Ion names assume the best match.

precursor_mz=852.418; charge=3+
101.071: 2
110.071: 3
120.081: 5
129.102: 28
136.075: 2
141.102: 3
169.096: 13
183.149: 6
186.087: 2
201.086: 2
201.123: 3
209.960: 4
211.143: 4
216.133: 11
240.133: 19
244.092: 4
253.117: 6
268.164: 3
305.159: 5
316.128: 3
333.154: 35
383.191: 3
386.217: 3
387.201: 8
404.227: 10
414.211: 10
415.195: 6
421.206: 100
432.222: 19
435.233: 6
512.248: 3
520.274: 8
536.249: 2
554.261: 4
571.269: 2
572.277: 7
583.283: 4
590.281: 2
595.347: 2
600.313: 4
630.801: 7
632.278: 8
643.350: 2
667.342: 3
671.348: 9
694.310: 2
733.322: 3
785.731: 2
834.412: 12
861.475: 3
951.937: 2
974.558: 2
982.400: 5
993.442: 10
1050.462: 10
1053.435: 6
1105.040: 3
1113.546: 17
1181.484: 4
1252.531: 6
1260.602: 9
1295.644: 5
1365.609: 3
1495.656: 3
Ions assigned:
Q immonium 101.071
Y immonium 136.075
b(2) 244.092
y(11) 2+ 630.801
y(5) 632.278
y(6) 733.322
y(8) 993.442
y(9) 1050.462
y(11) 1260.602
b(12) 1295.644
Proposed peptide: DQLEKPSTPAVEPLGPYTPEC[Carbamidomethyl]AR (0.90)
Mods: carbamidomethylation on C21
Cleavages seen: 6 of 22
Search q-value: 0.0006
Protein match: Coiled-coil domain-containing protein 105-like (LOC116303234, A0A6P8IQ85)
Neutral mass: 2554.232 Da
Further peaks fit a co-eluting peptide: LSKPILTGLHEIAQAC[Carbamidomethyl]QSGDYPR, 3+, precursor 852.10. Ions: b(2) 201.123, y(3) 435.233, y(6) 694.310, y(8) 982.400, y(9) 1053.435, y(11) 1252.531, y(12) 1365.609

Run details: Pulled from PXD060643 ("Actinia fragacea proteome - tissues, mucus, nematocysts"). The sample derives from Actinia fragacea. Sample conditions: extract: SDT buffer protein extract, trypsin digest. For digestion, trypsin was used. Source instrument: Q Exactive HF.